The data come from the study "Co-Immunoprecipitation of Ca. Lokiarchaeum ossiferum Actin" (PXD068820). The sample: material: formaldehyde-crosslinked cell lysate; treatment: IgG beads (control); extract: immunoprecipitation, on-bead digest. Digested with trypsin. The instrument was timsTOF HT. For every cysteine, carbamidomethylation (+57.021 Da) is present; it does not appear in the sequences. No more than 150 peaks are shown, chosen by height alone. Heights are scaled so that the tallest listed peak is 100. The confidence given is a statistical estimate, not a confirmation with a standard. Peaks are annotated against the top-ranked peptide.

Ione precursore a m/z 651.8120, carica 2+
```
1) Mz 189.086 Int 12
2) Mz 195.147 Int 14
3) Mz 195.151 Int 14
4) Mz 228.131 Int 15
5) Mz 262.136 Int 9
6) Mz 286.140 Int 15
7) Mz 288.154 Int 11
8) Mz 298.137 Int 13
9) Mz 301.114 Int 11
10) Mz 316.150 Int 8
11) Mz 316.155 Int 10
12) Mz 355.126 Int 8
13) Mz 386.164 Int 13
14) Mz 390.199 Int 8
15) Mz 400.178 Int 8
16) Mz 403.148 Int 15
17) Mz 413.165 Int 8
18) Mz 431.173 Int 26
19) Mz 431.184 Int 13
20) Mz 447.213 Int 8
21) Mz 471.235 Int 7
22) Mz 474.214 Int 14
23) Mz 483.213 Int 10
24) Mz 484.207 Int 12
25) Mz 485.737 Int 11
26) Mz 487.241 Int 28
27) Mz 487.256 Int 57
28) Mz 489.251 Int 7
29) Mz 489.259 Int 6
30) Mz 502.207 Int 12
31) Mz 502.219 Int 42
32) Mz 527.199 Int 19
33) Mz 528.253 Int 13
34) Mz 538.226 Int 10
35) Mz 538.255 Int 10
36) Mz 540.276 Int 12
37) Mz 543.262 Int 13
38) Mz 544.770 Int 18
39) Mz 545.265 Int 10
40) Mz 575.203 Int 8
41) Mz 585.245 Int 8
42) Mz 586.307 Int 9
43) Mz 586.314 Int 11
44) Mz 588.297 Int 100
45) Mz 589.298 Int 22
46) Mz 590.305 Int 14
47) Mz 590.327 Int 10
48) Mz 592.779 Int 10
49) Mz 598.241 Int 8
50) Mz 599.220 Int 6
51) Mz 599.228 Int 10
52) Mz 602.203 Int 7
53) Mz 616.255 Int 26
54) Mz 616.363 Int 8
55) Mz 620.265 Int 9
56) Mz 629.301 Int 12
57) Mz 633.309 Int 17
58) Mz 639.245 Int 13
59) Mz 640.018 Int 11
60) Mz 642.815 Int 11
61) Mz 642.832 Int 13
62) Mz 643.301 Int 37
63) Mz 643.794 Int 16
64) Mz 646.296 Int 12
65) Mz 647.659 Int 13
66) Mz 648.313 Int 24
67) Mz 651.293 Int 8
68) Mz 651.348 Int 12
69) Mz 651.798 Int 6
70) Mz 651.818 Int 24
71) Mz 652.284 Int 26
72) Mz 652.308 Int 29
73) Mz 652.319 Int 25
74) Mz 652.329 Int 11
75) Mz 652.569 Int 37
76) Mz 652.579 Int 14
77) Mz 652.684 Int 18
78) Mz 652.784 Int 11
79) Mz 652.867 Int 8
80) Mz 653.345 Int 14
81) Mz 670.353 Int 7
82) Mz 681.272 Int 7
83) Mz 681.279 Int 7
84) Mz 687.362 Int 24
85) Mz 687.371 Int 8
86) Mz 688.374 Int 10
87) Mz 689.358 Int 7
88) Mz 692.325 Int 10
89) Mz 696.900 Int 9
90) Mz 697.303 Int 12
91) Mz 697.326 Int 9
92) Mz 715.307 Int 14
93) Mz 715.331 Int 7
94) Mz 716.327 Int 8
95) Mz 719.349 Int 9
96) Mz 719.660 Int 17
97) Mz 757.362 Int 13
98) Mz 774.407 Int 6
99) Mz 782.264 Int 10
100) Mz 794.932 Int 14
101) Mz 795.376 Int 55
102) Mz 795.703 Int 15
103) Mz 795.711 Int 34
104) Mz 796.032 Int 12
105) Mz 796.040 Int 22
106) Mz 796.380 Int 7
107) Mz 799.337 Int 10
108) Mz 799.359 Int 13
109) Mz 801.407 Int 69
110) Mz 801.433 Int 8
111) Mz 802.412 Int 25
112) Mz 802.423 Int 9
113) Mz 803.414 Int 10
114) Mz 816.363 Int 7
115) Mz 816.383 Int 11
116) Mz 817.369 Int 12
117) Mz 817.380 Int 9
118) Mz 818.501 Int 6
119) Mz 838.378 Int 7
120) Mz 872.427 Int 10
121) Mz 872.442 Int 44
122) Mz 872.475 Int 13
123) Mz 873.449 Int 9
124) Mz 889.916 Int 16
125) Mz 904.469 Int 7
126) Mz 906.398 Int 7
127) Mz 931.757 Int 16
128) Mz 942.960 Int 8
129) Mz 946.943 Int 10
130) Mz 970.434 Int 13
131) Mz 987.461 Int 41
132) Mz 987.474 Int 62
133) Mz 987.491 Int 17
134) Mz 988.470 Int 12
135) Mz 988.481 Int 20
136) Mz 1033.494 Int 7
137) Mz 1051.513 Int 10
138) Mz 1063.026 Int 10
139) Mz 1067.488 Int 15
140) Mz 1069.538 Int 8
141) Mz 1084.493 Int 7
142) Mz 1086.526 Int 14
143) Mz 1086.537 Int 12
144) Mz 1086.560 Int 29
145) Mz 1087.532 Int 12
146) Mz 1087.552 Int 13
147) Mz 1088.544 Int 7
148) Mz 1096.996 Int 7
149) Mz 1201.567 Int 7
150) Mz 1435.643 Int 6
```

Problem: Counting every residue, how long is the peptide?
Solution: The peptide has 12 residues.

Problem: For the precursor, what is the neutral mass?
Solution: The expression (m/z − 1.00728) × 2 evaluates to 1301.609 Da.

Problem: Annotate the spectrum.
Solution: 189.086: a2+, 262.136: y2+, 286.140: internal VDA, 288.154: a3+, 298.137: b3-H2O+, 301.114: internal DAN, 316.150: b3+, 390.199: y3+, 413.165: b4-H2O+, 431.173: b4+, 484.207: b5-H2O+, 485.737: y9-NH3++, 487.256: y4+, 502.219: b5+, 588.297: y5+, 589.298: y5+ iso1, 590.305: y5+ iso2, 592.779: y11-NH3++, 598.241: b6-H2O+, 599.228: b6-NH3+, 616.255: b6+, 642.815: prec-H2O++, 643.301: prec-NH3++, 687.362: y6+, 697.326: b7-H2O+, 715.331: b7+, 799.337: b8-NH3+, 801.407: y7+, 802.412: y7+ iso1, 803.414: y7+ iso2, 816.383: b8+, 817.380: b8+ iso1, 872.442: y8+, 873.449: y8+ iso1, 970.434: y9-NH3+, 987.474: y9+, 988.470: y9+ iso1, 988.481: y9+ iso1, 1086.537: y10+, 1087.532: y10+ iso1, 1088.544: y10+ iso2, 1201.567: y11+

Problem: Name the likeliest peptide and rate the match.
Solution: TDVDANVTPQDK, high

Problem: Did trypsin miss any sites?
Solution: There are none.

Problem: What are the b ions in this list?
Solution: b3, b4, b5, b6, b7 and b8.

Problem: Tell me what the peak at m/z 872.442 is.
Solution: Ion y8+ is the peak at m/z 872.442: the last 8 residues (ANVTPQDK), charge 1+.